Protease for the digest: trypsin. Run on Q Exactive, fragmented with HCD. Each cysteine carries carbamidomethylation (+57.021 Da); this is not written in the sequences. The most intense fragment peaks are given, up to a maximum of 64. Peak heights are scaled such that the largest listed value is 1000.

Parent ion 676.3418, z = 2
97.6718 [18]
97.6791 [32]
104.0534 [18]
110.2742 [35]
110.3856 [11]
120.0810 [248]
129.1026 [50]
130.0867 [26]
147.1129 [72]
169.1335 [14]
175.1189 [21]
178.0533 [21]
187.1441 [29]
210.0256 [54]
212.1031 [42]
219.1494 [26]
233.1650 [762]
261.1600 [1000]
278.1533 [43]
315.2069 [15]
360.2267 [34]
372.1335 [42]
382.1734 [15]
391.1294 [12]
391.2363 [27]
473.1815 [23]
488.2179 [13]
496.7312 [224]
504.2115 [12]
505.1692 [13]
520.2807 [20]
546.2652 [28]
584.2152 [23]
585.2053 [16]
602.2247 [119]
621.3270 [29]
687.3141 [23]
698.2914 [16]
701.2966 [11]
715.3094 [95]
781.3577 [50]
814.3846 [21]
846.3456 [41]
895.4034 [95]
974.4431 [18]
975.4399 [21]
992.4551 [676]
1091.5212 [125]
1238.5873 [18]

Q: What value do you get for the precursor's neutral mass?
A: The calculation (m/z − 1.00728) × 2 returns 1350.669 Da.

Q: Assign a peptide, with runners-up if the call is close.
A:
  IFVPNCTEIMK, 99%

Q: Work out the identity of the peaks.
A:
147.1129	y1+
278.1533	y2+
391.2363	y3+
520.2807	y4+
621.3270	y5+
781.3577	y6+
895.4034	y7+
992.4551	y8+
496.7312	y8++
1091.5212	y9+
546.2652	y9++
1238.5873	y10+
261.1600	b2+
360.2267	b3+
129.1026	y1-H2O+
130.0867	y1-NH3+
382.1734	y6-H2O++
974.4431	y8-H2O+
488.2179	y8-NH3++
814.3846	b7-H2O+
233.1650	a2+
212.1031	PN internal
372.1335	PNC internal
391.1294	CTE internal
473.1815	PNCT internal
504.2115	CTEI internal
505.1692	NCTE internal
602.2247	PNCTE internal
715.3094	PNCTEI internal
104.0534	immonium M
120.0810	immonium F
975.4399	y8-H2O+ M+1

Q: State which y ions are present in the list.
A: y1, y2, y3, y4, y5, y6, y7, y8, y9 and y10.

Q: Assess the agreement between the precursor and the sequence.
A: m/z calculated: 676.3411. Resulting error: +1.1 ppm.

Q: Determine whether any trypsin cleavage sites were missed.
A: None were missed.